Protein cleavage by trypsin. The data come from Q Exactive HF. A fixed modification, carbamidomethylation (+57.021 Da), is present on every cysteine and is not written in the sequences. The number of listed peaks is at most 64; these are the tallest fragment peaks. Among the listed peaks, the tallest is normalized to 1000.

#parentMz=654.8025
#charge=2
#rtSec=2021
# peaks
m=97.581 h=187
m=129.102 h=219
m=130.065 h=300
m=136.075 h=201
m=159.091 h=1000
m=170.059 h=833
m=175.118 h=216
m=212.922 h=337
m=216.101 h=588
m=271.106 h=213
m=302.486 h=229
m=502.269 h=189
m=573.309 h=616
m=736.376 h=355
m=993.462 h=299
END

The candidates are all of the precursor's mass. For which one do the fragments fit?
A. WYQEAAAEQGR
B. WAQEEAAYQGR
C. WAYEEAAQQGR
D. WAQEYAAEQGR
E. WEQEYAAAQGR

The answer is E, WEQEYAAAQGR. Totals of matched b and y ions: 1 for A, 1 for B, 1 for C, 1 for D and 5 for E.

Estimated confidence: very strong
Labelled peaks: Y immonium at 136.075 | W immonium at 159.091 | y1 at 175.118 | y5 at 502.269 | y6 at 573.309 | y7 at 736.376 | y9 at 993.462